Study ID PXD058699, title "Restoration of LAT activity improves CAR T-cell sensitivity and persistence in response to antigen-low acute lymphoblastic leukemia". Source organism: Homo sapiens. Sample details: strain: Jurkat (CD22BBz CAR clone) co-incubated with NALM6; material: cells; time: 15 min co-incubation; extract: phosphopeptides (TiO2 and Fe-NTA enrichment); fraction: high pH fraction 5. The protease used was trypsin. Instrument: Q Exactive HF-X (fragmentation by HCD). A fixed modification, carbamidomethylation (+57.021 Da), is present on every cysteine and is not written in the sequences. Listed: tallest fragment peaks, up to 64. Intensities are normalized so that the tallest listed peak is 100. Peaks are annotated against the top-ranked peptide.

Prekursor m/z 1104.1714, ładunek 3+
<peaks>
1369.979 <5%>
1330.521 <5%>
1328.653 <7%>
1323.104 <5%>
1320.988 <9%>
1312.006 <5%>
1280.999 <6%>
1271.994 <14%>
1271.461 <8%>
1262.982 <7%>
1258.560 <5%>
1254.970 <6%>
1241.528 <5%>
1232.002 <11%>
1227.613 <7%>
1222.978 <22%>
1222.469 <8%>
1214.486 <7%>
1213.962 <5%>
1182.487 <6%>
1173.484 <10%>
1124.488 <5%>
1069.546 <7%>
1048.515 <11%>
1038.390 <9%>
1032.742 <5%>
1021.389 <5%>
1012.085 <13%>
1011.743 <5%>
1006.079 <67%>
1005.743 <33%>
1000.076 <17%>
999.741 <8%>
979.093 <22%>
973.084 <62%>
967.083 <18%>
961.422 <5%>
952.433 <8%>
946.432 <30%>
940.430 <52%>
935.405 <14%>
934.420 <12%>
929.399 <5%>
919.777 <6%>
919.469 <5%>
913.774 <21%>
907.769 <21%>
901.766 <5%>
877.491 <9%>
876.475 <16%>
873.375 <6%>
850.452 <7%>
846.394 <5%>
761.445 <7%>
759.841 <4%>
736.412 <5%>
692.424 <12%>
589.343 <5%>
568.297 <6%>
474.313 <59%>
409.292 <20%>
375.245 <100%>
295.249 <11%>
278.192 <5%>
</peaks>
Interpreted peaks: {"y9": 1069.546, "y11": 1227.613, "y12": 1328.653, "b5": 568.297, "y24-98(2+)": 1323.104}
Leading candidate: LPELDPR[Label:13C(6)]GS[Phospho]DEENLDSETSASTESLLEER[Label:13C(6)]
Chance of being right: 40%
Lower-ranked matches: LPELDPR[Label:13C(6)]GSDEENLDS[Phospho]ETSASTESLLEER[Label:13C(6)] - 20%
Observed mass: 3309.492 Da